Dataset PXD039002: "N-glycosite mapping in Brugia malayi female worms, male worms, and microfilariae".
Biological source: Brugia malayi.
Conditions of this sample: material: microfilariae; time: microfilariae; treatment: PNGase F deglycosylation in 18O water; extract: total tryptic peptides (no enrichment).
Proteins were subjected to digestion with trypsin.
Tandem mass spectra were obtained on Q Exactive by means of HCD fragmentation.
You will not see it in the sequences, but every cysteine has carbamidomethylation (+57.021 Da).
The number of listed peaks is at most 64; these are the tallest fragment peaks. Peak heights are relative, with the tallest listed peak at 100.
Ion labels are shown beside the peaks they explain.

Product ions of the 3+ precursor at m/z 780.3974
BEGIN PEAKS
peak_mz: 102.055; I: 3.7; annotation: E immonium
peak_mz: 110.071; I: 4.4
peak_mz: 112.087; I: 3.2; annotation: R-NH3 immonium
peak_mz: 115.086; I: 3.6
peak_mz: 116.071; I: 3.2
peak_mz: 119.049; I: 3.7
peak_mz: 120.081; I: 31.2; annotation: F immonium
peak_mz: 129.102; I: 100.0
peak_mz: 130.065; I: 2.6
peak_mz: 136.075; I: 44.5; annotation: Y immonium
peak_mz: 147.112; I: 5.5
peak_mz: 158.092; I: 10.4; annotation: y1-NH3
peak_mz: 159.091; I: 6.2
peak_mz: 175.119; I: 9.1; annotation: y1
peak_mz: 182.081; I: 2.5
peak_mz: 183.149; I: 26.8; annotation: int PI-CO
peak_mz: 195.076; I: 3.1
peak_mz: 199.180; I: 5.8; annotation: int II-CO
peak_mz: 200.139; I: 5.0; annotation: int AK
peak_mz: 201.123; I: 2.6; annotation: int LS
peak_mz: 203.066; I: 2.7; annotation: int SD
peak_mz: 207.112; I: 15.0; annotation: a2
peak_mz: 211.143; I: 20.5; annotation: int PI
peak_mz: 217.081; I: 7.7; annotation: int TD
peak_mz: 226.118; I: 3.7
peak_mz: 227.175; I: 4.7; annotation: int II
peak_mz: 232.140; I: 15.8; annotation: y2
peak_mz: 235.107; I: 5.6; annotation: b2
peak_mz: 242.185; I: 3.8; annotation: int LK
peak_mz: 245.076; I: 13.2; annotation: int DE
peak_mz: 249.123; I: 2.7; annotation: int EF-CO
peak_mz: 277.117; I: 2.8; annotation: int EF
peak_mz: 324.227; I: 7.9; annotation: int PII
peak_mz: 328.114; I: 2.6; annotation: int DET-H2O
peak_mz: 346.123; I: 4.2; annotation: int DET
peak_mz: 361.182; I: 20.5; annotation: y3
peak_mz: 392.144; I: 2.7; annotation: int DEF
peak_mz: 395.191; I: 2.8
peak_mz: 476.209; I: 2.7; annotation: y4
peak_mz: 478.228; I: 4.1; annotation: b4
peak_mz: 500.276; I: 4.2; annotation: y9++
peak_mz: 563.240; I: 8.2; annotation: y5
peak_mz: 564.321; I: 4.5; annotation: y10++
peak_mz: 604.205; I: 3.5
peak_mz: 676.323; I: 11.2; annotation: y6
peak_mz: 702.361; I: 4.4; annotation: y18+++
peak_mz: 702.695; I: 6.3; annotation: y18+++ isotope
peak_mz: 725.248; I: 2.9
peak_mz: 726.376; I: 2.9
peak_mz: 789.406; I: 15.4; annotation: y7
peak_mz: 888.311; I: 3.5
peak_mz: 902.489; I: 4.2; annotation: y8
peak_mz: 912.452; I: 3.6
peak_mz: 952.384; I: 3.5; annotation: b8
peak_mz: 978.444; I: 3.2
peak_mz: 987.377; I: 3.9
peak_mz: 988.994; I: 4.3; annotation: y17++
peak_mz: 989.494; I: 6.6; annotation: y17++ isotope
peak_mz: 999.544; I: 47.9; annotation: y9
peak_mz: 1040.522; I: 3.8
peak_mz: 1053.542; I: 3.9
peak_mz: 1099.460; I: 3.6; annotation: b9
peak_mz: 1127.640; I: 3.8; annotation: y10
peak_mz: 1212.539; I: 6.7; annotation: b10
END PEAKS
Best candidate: YAKDETDEFLKPIILSDEGR [0.99]
Precursor mass error: +0.5 ppm
Matched intensity: 71%
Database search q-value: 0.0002
Observed mass: 2338.170 Da
Residues whose order the peaks leave open: Y1-A2, E5-E8